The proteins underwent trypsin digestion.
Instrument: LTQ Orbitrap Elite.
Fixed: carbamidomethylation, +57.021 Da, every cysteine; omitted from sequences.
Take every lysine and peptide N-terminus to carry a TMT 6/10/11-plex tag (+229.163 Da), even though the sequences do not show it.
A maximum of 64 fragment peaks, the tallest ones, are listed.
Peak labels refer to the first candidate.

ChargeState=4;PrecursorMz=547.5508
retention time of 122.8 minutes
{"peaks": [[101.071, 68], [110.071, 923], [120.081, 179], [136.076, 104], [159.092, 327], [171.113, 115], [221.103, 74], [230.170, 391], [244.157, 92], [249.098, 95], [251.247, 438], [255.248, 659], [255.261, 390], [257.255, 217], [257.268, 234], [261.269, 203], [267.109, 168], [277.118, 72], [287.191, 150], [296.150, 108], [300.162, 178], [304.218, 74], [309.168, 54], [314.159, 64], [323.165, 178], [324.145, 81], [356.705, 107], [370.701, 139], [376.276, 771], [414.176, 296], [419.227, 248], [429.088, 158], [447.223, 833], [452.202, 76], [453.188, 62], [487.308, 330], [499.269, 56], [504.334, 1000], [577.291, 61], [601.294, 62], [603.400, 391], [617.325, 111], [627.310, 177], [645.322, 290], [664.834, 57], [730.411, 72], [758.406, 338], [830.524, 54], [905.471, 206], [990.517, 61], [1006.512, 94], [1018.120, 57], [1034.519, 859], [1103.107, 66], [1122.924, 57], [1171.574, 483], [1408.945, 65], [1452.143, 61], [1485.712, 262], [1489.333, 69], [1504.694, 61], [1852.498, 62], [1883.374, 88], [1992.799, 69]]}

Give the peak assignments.
376.276 (y1), 504.334 (y2), 603.400 (y3), 830.524 (y5), 287.191 (b1), 447.223 (b2), 645.322 (b4), 758.406 (b5), 905.471 (b6), 1034.519 (b7), 1171.574 (b8), 1485.712 (b10), 487.308 (y2-NH3), 244.157 (y2-NH3++), 627.310 (b4-H2O), 577.291 (b8-H2O++), 419.227 (a2), 617.325 (a4), 730.411 (a5), 249.098 (internal EH-H2O), 267.109 (internal EH), 277.118 (internal FE), 296.150 (internal HW-CO), 324.145 (internal HW), 414.176 (internal FEH), 452.202 (internal HWQ), 453.188 (internal EHW), 101.071 (imm(Q)), 110.071 (imm(H)), 120.081 (imm(F)), 159.092 (imm(W)), 230.170 (cleaved tag)

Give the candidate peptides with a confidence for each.
GCPTLFEHWQVVQK
Match confidence: 0.99
Other contenders: none in contention

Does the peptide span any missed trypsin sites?
No missed sites.

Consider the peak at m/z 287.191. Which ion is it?
Ion: b1. m/z: 287.191. Corresponds to the first residue (G), charge 1+.